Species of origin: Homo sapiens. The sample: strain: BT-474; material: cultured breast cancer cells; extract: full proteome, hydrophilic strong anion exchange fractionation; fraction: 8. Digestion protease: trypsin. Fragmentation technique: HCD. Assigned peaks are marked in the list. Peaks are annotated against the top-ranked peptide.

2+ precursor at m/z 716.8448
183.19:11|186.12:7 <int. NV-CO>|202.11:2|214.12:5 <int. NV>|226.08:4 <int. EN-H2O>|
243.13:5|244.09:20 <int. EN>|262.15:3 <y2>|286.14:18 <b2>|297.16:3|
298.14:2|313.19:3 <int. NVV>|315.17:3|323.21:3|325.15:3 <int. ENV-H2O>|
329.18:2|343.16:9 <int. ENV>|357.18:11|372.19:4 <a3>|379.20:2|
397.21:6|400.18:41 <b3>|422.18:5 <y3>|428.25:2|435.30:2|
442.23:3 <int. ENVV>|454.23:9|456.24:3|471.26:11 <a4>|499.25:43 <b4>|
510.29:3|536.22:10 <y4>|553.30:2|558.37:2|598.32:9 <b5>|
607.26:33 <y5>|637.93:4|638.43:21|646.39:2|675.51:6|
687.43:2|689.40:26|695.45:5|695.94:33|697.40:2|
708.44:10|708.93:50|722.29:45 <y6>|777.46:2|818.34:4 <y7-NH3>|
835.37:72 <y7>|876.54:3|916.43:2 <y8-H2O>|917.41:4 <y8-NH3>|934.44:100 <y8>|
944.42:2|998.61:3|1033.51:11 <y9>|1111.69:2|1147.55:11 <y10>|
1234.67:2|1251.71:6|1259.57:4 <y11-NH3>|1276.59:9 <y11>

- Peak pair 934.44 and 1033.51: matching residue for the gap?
  The match is valine (V): gap 99.07, residue mass 99.07.

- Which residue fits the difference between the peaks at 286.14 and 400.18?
  The peaks are 114.04 apart, matching asparagine (N) with residue mass 114.04.

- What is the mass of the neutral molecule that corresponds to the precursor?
  With 1.00728 as the proton mass, (m/z − 1.00728) × 2 = 1431.675 Da.

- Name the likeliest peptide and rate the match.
  (carb)-IENVVLDANC(cam)SR (near certain)